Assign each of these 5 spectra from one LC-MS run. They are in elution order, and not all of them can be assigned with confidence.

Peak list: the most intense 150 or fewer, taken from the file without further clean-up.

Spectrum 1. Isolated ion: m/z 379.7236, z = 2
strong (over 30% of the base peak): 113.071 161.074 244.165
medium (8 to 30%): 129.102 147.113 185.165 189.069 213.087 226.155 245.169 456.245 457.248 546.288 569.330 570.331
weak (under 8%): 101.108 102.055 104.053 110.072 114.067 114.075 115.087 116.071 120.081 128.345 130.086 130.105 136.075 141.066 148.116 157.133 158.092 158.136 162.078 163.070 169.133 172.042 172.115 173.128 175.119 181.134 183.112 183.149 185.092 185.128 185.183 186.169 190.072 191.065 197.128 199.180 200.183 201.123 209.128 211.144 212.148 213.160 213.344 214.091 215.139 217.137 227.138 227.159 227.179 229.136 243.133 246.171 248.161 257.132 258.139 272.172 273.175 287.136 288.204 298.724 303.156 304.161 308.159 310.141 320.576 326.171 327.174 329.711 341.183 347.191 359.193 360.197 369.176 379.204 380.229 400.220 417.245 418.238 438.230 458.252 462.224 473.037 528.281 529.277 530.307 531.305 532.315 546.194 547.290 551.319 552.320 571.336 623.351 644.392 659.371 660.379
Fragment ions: 147.11 (y(1) +K), 546.29 (y(5)), 659.37 (y(6) +I), 213.16 (b(2) +VI), 129.10 (y(1)-18), 130.09 (y(1)-17), 528.28 (y(5)-18), 185.17 (a(2)), 101.11 (K immonium), 130.11 (y(1)-18+i), 148.12 (y(1)+i), 186.17 (a(2)+i), 547.29 (y(5)+i), 660.38 (y(6)+i)
Leading candidate: VIADNVK
Est. probability: 55%
Next best: VIENVGK - 10%

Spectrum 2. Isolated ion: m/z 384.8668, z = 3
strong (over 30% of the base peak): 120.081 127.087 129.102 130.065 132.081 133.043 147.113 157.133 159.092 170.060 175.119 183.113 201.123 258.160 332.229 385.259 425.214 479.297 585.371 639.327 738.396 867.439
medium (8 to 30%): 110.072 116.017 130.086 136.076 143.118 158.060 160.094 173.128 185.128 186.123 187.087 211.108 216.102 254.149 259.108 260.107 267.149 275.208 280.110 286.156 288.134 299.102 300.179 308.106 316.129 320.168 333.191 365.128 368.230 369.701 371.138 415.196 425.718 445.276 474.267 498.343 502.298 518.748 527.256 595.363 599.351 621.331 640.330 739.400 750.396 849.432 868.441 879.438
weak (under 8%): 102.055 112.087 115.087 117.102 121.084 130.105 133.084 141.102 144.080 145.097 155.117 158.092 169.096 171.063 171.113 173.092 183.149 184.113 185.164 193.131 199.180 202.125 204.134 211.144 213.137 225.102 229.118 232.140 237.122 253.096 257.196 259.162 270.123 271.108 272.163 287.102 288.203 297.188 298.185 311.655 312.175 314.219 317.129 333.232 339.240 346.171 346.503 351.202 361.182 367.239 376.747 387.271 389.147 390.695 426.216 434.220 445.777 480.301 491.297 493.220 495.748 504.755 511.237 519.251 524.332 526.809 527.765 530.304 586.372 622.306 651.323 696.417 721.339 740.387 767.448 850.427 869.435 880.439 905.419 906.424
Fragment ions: 147.11 (y(1) +K), 275.21 (y(2) +K), 332.23 (y(3) +G), 479.30 (y(4) +F), 639.33 (y(5) +C[+57.0215]), 320.17 (y(5)(2+)), 738.40 (y(6) +V), 369.70 (y(6)(2+)), 867.44 (y(7) +E), 434.22 (y(7)(2+)), 286.16 (b(2) +VW), 415.20 (b(3) +E), 129.10 (y(1)-18), 130.09 (y(1)-17), 257.20 (y(2)-18), 314.22 (y(3)-18), 622.31 (y(5)-17), 311.66 (y(5)-17(2+)), 849.43 (y(7)-18), 425.21 (y(7)-18(2+)), 518.75 (y(8)-17(2+)), 258.16 (a(2)), 333.19 (int(FGK)), 365.13 (int(C[+57.0215]FG)), 371.14 (int(EVC[+57.0215]-18)), 389.15 (int(EVC[+57.0215])), 493.22 (int(C[+57.0215]FGK)), 102.06 (E immonium), 120.08 (F immonium), 133.04 (C(cam) immonium), 159.09 (W immonium), 121.08 (F immonium+i), 130.11 (y(1)-18+i), 160.09 (W immonium+i), 259.16 (a(2)+i), 333.23 (y(3)+i), 425.72 (y(7)-18(2+)+i), 426.22 (y(7)-18(2+)+2i), 480.30 (y(4)+i), 519.25 (y(8)-17(2+)+i), 640.33 (y(5)+i), 739.40 (y(6)+i), 868.44 (y(7)+i)
Leading candidate: VWEVC[+57.0215]FGKK
Est. probability: 99%
Bonds covered: 7 of 8
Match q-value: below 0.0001
Protein: Transducin beta-like protein 2 (Tbl2, Q9R099)
Location: 251-259
Likely co-fragmented peptide: DGLVATAVLHR, charge 3, m/z 384.56; its peaks: 175.12 (y(1)), 312.18 (y(2)), 524.33 (y(4)), 595.36 (y(5)), 696.42 (y(6)), 767.45 (y(7))

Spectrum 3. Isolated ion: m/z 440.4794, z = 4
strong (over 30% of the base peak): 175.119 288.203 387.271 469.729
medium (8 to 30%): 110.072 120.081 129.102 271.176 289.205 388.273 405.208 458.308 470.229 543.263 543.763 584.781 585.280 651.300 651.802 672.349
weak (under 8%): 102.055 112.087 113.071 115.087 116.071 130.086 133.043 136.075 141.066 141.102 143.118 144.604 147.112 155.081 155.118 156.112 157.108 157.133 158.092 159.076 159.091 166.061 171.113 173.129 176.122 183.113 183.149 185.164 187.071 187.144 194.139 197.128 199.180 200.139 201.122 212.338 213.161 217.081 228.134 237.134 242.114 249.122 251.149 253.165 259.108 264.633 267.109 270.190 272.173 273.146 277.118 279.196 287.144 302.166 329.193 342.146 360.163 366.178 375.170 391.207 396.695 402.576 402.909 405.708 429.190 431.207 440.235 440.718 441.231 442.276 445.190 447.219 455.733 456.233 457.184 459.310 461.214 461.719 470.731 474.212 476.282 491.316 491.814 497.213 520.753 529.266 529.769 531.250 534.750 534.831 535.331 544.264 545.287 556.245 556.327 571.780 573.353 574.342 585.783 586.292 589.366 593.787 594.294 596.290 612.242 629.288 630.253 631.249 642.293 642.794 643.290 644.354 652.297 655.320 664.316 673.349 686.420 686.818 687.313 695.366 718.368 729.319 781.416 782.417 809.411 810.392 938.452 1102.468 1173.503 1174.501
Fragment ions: 175.12 (y(1) +R), 288.20 (y(2) +I), 144.60 (y(2)(2+)), 387.27 (y(3) +V), 194.14 (y(3)(2+)), 458.31 (y(4) +A), 200.14 (b(2) +KA), 474.21 (b(4) +C[+57.0215]N), 287.14 (b(5)(2+) +V), 672.35 (b(6) +V), 809.41 (b(7) +H), 405.21 (b(7)(2+)), 938.45 (b(8) +E), 469.73 (b(8)(2+)), 543.26 (b(9)(2+) +F), 593.79 (b(10)(2+) +T), 651.30 (b(11)(2+) +D), 686.82 (b(12)(2+) +A), 157.11 (y(1)-18), 158.09 (y(1)-17), 270.19 (y(2)-18), 271.18 (y(2)-17), 183.11 (b(2)-17), 457.18 (b(4)-17), 655.32 (b(6)-17), 396.70 (b(7)-17(2+)), 461.21 (b(8)-17(2+)), 534.75 (b(9)-17(2+)), 584.78 (b(10)-18(2+)), 642.29 (b(11)-18(2+)), 644.35 (a(6)), 781.42 (a(7)), 143.12 (int(AV-28)), 159.08 (int(DA-28)), 171.11 (int(AV)), 185.16 (int(VI-28)), 187.07 (int(DA)), 213.16 (int(VI)), 217.08 (int(TD)), 237.13 (int(VH)), 249.12 (int(FT)), 259.11 (int(EF-18)), 267.11 (int(HE)), 277.12 (int(EF)), 366.18 (int(VHE)), 102.06 (E immonium), 110.07 (H immonium), 112.09 (R-17 immonium), 120.08 (F immonium), 133.04 (C(cam) immonium), 176.12 (y(1)+i), 289.21 (y(2)+i), 388.27 (y(3)+i), 405.71 (b(7)(2+)+i), 459.31 (y(4)+i), 461.72 (b(8)-17(2+)+i), 470.23 (b(8)(2+)+i), 470.73 (b(8)(2+)+2i), 543.76 (b(9)(2+)+i), 544.26 (b(9)(2+)+2i), 585.28 (b(10)-18(2+)+i), 585.78 (b(10)-18(2+)+2i), 594.29 (b(10)(2+)+i), 642.79 (b(11)-18(2+)+i), 643.29 (b(11)-18(2+)+2i), 651.80 (b(11)(2+)+i), 652.30 (b(11)(2+)+2i), 673.35 (b(6)+i), 687.31 (b(12)(2+)+i), 782.42 (a(7)+i)
Leading candidate: KAC[+57.0215]NVVHEFTDAVIR
Est. probability: 99%
Bonds covered: 12 of 14
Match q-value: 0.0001
Protein: Leukotriene-B4 omega-hydroxylase 3 (Cyp4f14, Q9EP75)
Location: 258-272

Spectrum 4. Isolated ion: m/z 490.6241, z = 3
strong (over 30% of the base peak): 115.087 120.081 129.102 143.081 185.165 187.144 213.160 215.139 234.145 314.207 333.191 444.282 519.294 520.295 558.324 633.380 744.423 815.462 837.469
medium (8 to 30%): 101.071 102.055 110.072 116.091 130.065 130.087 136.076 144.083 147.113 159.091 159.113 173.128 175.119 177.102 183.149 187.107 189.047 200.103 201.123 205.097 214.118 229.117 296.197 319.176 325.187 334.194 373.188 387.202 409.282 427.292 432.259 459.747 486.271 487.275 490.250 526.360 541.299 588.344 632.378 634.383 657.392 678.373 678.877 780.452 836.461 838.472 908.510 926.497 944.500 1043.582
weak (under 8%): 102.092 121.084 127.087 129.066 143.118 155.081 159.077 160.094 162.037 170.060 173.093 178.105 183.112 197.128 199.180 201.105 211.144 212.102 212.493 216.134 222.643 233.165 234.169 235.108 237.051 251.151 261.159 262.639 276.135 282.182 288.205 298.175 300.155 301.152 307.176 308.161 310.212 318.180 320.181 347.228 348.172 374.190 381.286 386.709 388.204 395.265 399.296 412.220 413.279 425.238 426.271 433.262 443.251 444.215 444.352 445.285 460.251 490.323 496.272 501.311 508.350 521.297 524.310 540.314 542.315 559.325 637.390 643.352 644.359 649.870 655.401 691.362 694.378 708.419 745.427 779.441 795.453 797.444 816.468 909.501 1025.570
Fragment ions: 147.11 (y(1) +K), 234.15 (y(2) +S), 347.23 (y(3) +I), 444.28 (y(4) +P), 222.64 (y(4)(2+)), 558.32 (y(5) +N), 657.39 (y(6) +V), 744.42 (y(7) +S), 815.46 (y(8) +A), 944.50 (y(9) +E), 1043.58 (y(10) +V), 213.16 (b(2) +VL), 314.21 (b(3) +T), 427.29 (b(4) +I), 526.36 (b(5) +V), 655.40 (b(6) +E), 129.10 (y(1)-18), 130.09 (y(1)-17), 216.13 (y(2)-18), 426.27 (y(4)-18), 540.31 (y(5)-18), 541.30 (y(5)-17), 797.44 (y(8)-18), 926.50 (y(9)-18), 1025.57 (y(10)-18), 296.20 (b(3)-18), 409.28 (b(4)-18), 508.35 (b(5)-18), 637.39 (b(6)-18), 185.17 (a(2)), 399.30 (a(4)), 298.18 (int(PIS)), 300.16 (int(VEA)), 301.15 (int(SVN)), 325.19 (int(NPI)), 412.22 (int(NPIS)), 443.25 (int(TIVE)), 102.06 (E immonium), 445.29 (y(4)+i), 559.33 (y(5)+i), 745.43 (y(7)+i), 816.47 (y(8)+i)
Leading candidate: VLTIVEASVNPISK
Est. probability: 99%
Bonds covered: 12 of 13
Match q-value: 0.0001
Protein: Erbin (Erbin, Q80TH2)
Location: 116-129
Likely co-fragmented peptide: AAGFISVWK, charge 2, m/z 489.77; its peaks: 143.08 (b(2)), 200.10 (b(3)), 333.19 (y(2)), 432.26 (y(3)), 519.29 (y(4)), 632.38 (y(5)), 779.44 (y(6)), 836.46 (y(7))

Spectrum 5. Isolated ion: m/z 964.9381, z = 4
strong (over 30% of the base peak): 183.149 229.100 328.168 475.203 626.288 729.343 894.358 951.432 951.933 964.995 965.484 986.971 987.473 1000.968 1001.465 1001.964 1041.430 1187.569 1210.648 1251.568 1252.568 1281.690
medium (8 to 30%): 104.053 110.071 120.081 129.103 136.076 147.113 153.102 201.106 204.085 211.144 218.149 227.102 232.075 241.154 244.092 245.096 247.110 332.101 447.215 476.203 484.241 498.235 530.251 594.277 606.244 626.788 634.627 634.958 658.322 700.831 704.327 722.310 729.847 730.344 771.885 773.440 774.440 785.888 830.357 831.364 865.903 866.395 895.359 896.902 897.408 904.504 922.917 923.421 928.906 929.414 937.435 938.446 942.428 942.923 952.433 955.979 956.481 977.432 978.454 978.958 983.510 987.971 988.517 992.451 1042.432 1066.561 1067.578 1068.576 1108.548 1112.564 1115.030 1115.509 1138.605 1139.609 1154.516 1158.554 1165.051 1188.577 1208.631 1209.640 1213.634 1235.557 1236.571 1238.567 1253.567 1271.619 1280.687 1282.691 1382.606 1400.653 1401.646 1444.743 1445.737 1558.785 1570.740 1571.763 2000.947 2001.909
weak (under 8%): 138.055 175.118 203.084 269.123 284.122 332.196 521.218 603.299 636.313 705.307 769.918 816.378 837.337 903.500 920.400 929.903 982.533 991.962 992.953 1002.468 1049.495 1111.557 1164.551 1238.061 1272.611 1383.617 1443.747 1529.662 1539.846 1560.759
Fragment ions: 147.11 (y(1) +K), 218.15 (y(2) +A), 447.22 (y(4) +DN), 722.31 (y(6) +QM[+15.9949]), 837.34 (y(7) +D), 894.36 (y(8) +G), 1041.43 (y(9) +F), 521.22 (y(9)(2+)), 1154.52 (y(10) +L), 1251.57 (y(11) +P), 626.29 (y(11)(2+)), 1382.61 (y(12) +M), 1529.66 (y(13) +M[+15.9949]), 928.91 (y(16)(2+) +PMV), 978.45 (y(17)(2+) +V), 332.20 (b(3) +AFI), 938.45 (b(9)), 498.24 (b(10)(2+) +G), 1108.55 (b(11) +I), 1271.62 (b(12) +Y), 636.31 (b(12)(2+)), 1400.65 (b(13) +E), 700.83 (b(13)(2+)), 729.34 (b(14)(2+) +G), 1570.74 (b(15) +I), 785.89 (b(15)(2+)), 865.90 (b(16)(2+) +C[+57.0215]), 922.92 (b(17)(2+) +N), 951.43 (b(18)(2+) +G), 634.63 (b(18)(3+)), 2000.95 (b(19) +V), 1000.97 (b(19)(2+)), 1049.50 (b(20)(2+) +P), 1115.03 (b(21)(2+) +M), 1164.55 (b(22)(2+) +V), 1238.06 (b(23)(2+) +M[+15.9949]), 129.10 (y(1)-18), 830.36 (y(8)-64), 977.43 (y(9)-64), 1187.57 (y(11)-64), 896.90 (y(16)-64(2+)), 920.40 (y(16)-17(2+)), 201.11 (b(2)-18), 942.43 (b(18)-18(2+)), 942.92 (b(18)-17(2+)), 991.96 (b(19)-18(2+)), 992.45 (b(19)-17(2+)), 183.15 (int(PL-28)), 211.14 (int(PL)), 229.10 (int(PM)), 244.09 (int(DQ)), 247.11 (int(VM[+15.9949])), 328.17 (int(VPM)), 332.10 (int(C[+57.0215]NG)), 475.20 (int(PMVM[+15.9949])), 606.24 (int(PMVM[+15.9949]M)), 658.32 (int(PLFGDQ)), 104.05 (M immonium), 110.07 (H immonium), 120.08 (F immonium), 136.08 (Y immonium), 476.20 (int(PMVM[+15.9949])+i), 626.79 (y(11)(2+)+i), 634.96 (b(18)(3+)+i), 729.85 (b(14)(2+)+i), 730.34 (b(14)(2+)+2i), 831.36 (y(8)-64+i), 895.36 (y(8)+i), 897.41 (y(16)-64(2+)+i), 923.42 (b(17)(2+)+i), 929.41 (y(16)(2+)+i), 951.93 (b(18)(2+)+i), 952.43 (b(18)(2+)+2i), 978.96 (y(17)(2+)+i), 992.95 (b(19)-17(2+)+i), 1001.47 (b(19)(2+)+i), 1001.96 (b(19)(2+)+2i), 1002.47 (b(19)(2+)+3i), 1042.43 (y(9)+i), 1165.05 (b(22)(2+)+i), 1188.58 (y(11)-64+i), 1238.57 (b(23)(2+)+i), 1252.57 (y(11)+i), 1253.57 (y(11)+2i), 1272.61 (b(12)+i), 1383.62 (y(12)+i), 1401.65 (b(13)+i)
Leading candidate: AFITHSGSHGIYEGIC[+57.0215]NGVPMVM[+15.9949]MPLFGDQM[+15.9949]DNAK
Est. probability: 85%
Next best: AFITHSGSHGIYEGIC[+57.0215]NGVPMVMM[+15.9949]PLFGDQM[+15.9949]DNAK - 10%
Bonds covered: 25 of 34
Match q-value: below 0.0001

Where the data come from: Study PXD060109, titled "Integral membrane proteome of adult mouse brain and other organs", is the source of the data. The sample was obtained from Mus musculus. Sample conditions: genotype: wild type; material: intestine; extract: integral membrane fraction (carbonate-extracted); time: adult. Digestion enzyme: trypsin.